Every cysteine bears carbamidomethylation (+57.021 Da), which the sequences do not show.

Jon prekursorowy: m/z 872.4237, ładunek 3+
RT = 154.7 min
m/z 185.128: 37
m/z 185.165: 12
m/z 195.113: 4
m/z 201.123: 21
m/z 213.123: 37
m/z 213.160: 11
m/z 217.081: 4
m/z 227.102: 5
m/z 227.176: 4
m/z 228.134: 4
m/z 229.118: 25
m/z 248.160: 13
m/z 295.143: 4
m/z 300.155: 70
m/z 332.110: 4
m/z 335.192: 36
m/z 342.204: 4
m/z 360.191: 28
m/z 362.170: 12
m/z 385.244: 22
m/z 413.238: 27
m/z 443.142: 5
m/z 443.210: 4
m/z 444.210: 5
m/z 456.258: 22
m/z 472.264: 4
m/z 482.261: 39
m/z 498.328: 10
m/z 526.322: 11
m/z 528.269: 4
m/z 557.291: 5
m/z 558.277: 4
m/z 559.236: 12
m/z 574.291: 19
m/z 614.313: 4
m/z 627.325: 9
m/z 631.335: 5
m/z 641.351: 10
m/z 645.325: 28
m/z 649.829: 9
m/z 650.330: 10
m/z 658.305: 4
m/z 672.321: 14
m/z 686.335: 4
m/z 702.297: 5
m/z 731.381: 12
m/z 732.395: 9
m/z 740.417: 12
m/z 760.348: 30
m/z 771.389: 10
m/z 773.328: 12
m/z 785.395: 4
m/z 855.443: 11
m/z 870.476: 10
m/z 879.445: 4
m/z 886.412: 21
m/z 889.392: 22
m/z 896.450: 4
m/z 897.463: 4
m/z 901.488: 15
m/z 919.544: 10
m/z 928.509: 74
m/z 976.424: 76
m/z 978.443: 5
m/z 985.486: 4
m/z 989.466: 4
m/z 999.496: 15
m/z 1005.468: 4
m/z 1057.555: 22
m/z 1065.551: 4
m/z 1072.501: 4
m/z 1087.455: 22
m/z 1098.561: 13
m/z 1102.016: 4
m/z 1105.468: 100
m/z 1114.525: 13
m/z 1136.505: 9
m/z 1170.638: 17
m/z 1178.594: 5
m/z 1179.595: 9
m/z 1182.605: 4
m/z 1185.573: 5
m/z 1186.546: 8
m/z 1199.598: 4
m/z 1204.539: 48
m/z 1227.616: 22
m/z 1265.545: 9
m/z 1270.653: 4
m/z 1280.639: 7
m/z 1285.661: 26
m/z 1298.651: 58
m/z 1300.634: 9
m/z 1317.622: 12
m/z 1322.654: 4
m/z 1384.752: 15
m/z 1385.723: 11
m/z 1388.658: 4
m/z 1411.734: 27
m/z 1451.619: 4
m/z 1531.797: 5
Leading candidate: LADLLDVDKDEALVESEDYFSTK, probability 99%
Theoretical neutral mass: 2614.2538 Da
Precursor error: -1.7 ppm
Intensity explained: 59%
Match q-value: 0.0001
Order not fixed by the main ion series: L1-A2, K9-D10, T22-K23
Fragment ions: b(2) = 185.13; int. LV-CO = 185.17; int. DL-CO = 201.12; int. LV = 213.16; int. ES = 217.08; int. LL = 227.18; int. DL = 229.12; y(2) = 248.16; b(3) = 300.16; int. SED = 332.11; y(3) = 335.19; int. DLL = 342.20; a(4) = 385.24; b(4) = 413.24; int. LDVD = 443.21; int. KDEA = 444.21; y(4) = 482.26; a(5) = 498.33; b(5) = 526.32; b(11)(2+) = 614.31; b(6) = 641.35; y(5) = 645.33; b(12)(2+) = 649.83; b(12)(2+) 13C = 650.33; b(7) = 740.42; y(6) = 760.35; b(8) = 855.44; y(7) = 889.39; y(8) = 976.42; y(9)-H2O = 1087.46; b(10) = 1098.56; y(19)(2+) = 1102.02; y(9) = 1105.47; y(10) = 1204.54; b(11) = 1227.62; a(12) = 1270.65; b(12)-H2O = 1280.64; b(12) = 1298.65; y(11) = 1317.62; y(12) = 1388.66; b(13) = 1411.73

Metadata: The sample was prepared from Mus musculus. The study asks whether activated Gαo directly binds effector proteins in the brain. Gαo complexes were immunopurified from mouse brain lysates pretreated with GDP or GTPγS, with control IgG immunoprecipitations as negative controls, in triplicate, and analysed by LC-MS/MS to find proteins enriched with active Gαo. Recorded for this sample: material: whole brain lysate immunoprecipitate; treatment: control IgG IP; extract: gel plug in-gel tryptic digest. Protein digestion was performed with trypsin. Note that the data were acquired on Q Exactive Plus with HCD fragmentation.